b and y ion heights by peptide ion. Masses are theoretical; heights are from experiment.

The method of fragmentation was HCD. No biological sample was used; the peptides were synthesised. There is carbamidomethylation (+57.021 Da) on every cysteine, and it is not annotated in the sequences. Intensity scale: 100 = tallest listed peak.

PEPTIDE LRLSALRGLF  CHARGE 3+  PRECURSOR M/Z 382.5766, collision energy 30
peak_mz 166.086 | intensity 67 | ion y1
peak_mz 270.192 | intensity 30 | ion b2
peak_mz 383.277 | intensity 13 | ion b3
peak_mz 405.769 | intensity 31 | ion b7(2+)
peak_mz 434.280 | intensity 100 | ion b8(2+)
peak_mz 470.309 | intensity 23 | ion b4
peak_mz 490.822 | intensity 52 | ion b9(2+)
peak_mz 492.293 | intensity 17 | ion y4
peak_mz 516.819 | intensity 13 | ion y9(2+)
peak_mz 541.346 | intensity 15 | ion b5
peak_mz 605.377 | intensity 49 | ion y5
peak_mz 676.414 | intensity 17 | ion y6

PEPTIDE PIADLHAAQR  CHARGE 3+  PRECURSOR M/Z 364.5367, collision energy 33
peak_mz 175.119 | intensity 18 | ion y1
peak_mz 211.144 | intensity 10 | ion b2
peak_mz 282.181 | intensity 4 | ion b3
peak_mz 291.659 | intensity 61 | ion y5(2+)
peak_mz 303.178 | intensity 5 | ion y2
peak_mz 324.179 | intensity 3 | ion b6(2+)
peak_mz 348.201 | intensity 14 | ion y6(2+)
peak_mz 374.215 | intensity 29 | ion y3
peak_mz 397.208 | intensity 19 | ion b4
peak_mz 405.714 | intensity 7 | ion y7(2+)
peak_mz 441.233 | intensity 16 | ion y8(2+)
peak_mz 445.252 | intensity 100 | ion y4
peak_mz 497.775 | intensity 2 | ion y9(2+)
peak_mz 510.292 | intensity 2 | ion b5
peak_mz 582.311 | intensity 37 | ion y5
peak_mz 695.395 | intensity 9 | ion y6
peak_mz 810.422 | intensity 10 | ion y7
peak_mz 881.459 | intensity 5 | ion y8

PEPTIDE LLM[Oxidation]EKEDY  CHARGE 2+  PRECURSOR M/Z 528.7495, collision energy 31
peak_mz 182.081 | intensity 30 | ion y1
peak_mz 227.175 | intensity 36 | ion b2
peak_mz 297.108 | intensity 10 | ion y2
peak_mz 374.211 | intensity 5 | ion b3
peak_mz 415.665 | intensity 5 | ion y6(2+)
peak_mz 426.151 | intensity 2 | ion y3
peak_mz 472.207 | intensity 18 | ion y7(2+)
peak_mz 554.246 | intensity 28 | ion y4
peak_mz 683.288 | intensity 32 | ion y5
peak_mz 760.391 | intensity 3 | ion b6
peak_mz 830.324 | intensity 100 | ion y6
peak_mz 875.418 | intensity 9 | ion b7
peak_mz 943.408 | intensity 30 | ion y7

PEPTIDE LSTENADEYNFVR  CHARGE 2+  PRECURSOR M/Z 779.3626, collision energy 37
peak_mz 175.119 | intensity 46 | ion y1
peak_mz 201.123 | intensity 16 | ion b2
peak_mz 274.187 | intensity 15 | ion y2
peak_mz 421.256 | intensity 19 | ion y3
peak_mz 431.214 | intensity 3 | ion b4
peak_mz 535.299 | intensity 31 | ion y4
peak_mz 616.294 | intensity 2 | ion b6
peak_mz 698.362 | intensity 64 | ion y5
peak_mz 827.405 | intensity 92 | ion y6
peak_mz 942.432 | intensity 100 | ion y7
peak_mz 1013.469 | intensity 63 | ion y8
peak_mz 1127.512 | intensity 77 | ion y9
peak_mz 1256.554 | intensity 31 | ion y10
peak_mz 1357.602 | intensity 16 | ion y11
peak_mz 1444.634 | intensity 14 | ion y12

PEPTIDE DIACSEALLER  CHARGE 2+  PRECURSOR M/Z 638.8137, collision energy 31
peak_mz 175.119 | intensity 26 | ion y1
peak_mz 229.118 | intensity 73 | ion b2
peak_mz 300.155 | intensity 20 | ion b3
peak_mz 304.162 | intensity 12 | ion y2
peak_mz 417.246 | intensity 22 | ion y3
peak_mz 460.186 | intensity 2 | ion b4
peak_mz 489.240 | intensity 13 | ion y8(2+)
peak_mz 530.330 | intensity 20 | ion y4
peak_mz 601.367 | intensity 39 | ion y5
peak_mz 730.409 | intensity 24 | ion y6
peak_mz 817.441 | intensity 100 | ion y7
peak_mz 977.472 | intensity 70 | ion y8
peak_mz 1048.509 | intensity 91 | ion y9

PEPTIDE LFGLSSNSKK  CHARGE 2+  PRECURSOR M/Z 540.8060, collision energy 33
peak_mz 147.113 | intensity 4 | ion y1
peak_mz 261.160 | intensity 19 | ion b2
peak_mz 275.208 | intensity 4 | ion y2
peak_mz 318.181 | intensity 22 | ion b3
peak_mz 362.240 | intensity 6 | ion y3
peak_mz 382.219 | intensity 2 | ion y7(2+)
peak_mz 410.730 | intensity 8 | ion y8(2+)
peak_mz 476.283 | intensity 4 | ion y4
peak_mz 484.264 | intensity 18 | ion y9(2+)
peak_mz 563.315 | intensity 10 | ion y5
peak_mz 650.347 | intensity 41 | ion y6
peak_mz 763.431 | intensity 12 | ion y7
peak_mz 820.452 | intensity 100 | ion y8
peak_mz 967.521 | intensity 21 | ion y9

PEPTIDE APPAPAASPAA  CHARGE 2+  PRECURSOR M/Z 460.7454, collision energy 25
peak_mz 161.092 | intensity 8 | ion y2
peak_mz 169.097 | intensity 45 | ion b2
peak_mz 258.145 | intensity 75 | ion y3
peak_mz 266.150 | intensity 15 | ion b3
peak_mz 337.187 | intensity 20 | ion b4
peak_mz 345.177 | intensity 28 | ion y4
peak_mz 434.240 | intensity 17 | ion b5
peak_mz 505.277 | intensity 16 | ion b6
peak_mz 576.314 | intensity 34 | ion b7
peak_mz 584.304 | intensity 24 | ion y7
peak_mz 655.341 | intensity 18 | ion y8
peak_mz 663.346 | intensity 100 | ion b8
peak_mz 752.394 | intensity 11 | ion y9
peak_mz 831.436 | intensity 30 | ion b10

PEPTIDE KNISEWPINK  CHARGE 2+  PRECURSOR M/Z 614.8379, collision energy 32
peak_mz 147.113 | intensity 66 | ion y1
peak_mz 243.145 | intensity 28 | ion b2
peak_mz 261.156 | intensity 79 | ion y2
peak_mz 356.229 | intensity 17 | ion b3
peak_mz 374.240 | intensity 9 | ion y3
peak_mz 428.222 | intensity 6 | ion b7(2+)
peak_mz 443.261 | intensity 6 | ion b4
peak_mz 471.293 | intensity 100 | ion y4
peak_mz 541.785 | intensity 6 | ion b9(2+)
peak_mz 550.790 | intensity 4 | ion y9(2+)
peak_mz 572.304 | intensity 19 | ion b5
peak_mz 657.372 | intensity 34 | ion y5
peak_mz 758.383 | intensity 53 | ion b6
peak_mz 786.414 | intensity 11 | ion y6
peak_mz 855.436 | intensity 11 | ion b7
peak_mz 873.446 | intensity 45 | ion y7
peak_mz 968.520 | intensity 19 | ion b8
peak_mz 986.531 | intensity 34 | ion y8
peak_mz 1082.563 | intensity 9 | ion b9
peak_mz 1100.573 | intensity 38 | ion y9

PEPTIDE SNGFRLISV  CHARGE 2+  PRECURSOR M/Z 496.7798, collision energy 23
peak_mz 118.086 | intensity 20 | ion y1
peak_mz 202.082 | intensity 29 | ion b2
peak_mz 205.118 | intensity 100 | ion y2
peak_mz 259.104 | intensity 6 | ion b3
peak_mz 318.202 | intensity 4 | ion y3
peak_mz 338.182 | intensity 3 | ion b6(2+)
peak_mz 394.724 | intensity 4 | ion b7(2+)
peak_mz 396.242 | intensity 2 | ion y7(2+)
peak_mz 431.286 | intensity 1 | ion y4
peak_mz 438.240 | intensity 7 | ion b8(2+)
peak_mz 453.264 | intensity 3 | ion y8(2+)
peak_mz 562.273 | intensity 3 | ion b5
peak_mz 587.388 | intensity 10 | ion y5
peak_mz 675.357 | intensity 13 | ion b6
peak_mz 734.456 | intensity 9 | ion y6
peak_mz 788.441 | intensity 87 | ion b7
peak_mz 791.477 | intensity 60 | ion y7
peak_mz 875.473 | intensity 22 | ion b8
peak_mz 905.520 | intensity 2 | ion y8

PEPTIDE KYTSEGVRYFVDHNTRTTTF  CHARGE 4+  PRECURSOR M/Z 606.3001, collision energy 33
peak_mz 166.086 | intensity 100 | ion y1
peak_mz 267.134 | intensity 26 | ion y2
peak_mz 292.166 | intensity 17 | ion b2
peak_mz 393.213 | intensity 3 | ion b3
peak_mz 480.245 | intensity 5 | ion b4
peak_mz 489.244 | intensity 47 | ion y8(2+)
peak_mz 528.260 | intensity 10 | ion b13(3+)
peak_mz 542.775 | intensity 3 | ion b9(2+)
peak_mz 546.757 | intensity 10 | ion y9(2+)
peak_mz 566.274 | intensity 7 | ion b14(3+)
peak_mz 596.291 | intensity 3 | ion y10(2+)
peak_mz 599.957 | intensity 3 | ion b15(3+)
peak_mz 605.304 | intensity 12 | ion y15(3+)
peak_mz 609.288 | intensity 3 | ion b5
peak_mz 616.309 | intensity 10 | ion b10(2+)
peak_mz 625.330 | intensity 9 | ion y5
peak_mz 648.318 | intensity 5 | ion y16(3+)
peak_mz 665.843 | intensity 5 | ion b11(2+)
peak_mz 669.826 | intensity 2 | ion y11(2+)
peak_mz 677.329 | intensity 16 | ion y17(3+)
peak_mz 711.012 | intensity 79 | ion y18(3+)
peak_mz 719.355 | intensity 9 | ion b18(3+)
peak_mz 723.357 | intensity 48 | ion b12(2+)
peak_mz 726.378 | intensity 38 | ion y6
peak_mz 751.357 | intensity 3 | ion y12(2+)
peak_mz 753.038 | intensity 9 | ion b19(3+)
peak_mz 765.378 | intensity 72 | ion b7
peak_mz 791.886 | intensity 3 | ion b13(2+)
peak_mz 829.408 | intensity 2 | ion y13(2+)
peak_mz 840.421 | intensity 50 | ion y7
peak_mz 899.431 | intensity 3 | ion b15(2+)
peak_mz 907.453 | intensity 9 | ion y15(2+)
peak_mz 971.974 | intensity 5 | ion y16(2+)
peak_mz 977.480 | intensity 9 | ion y8
peak_mz 1015.490 | intensity 24 | ion y17(2+)
peak_mz 1066.014 | intensity 12 | ion y18(2+)
peak_mz 1092.507 | intensity 5 | ion y9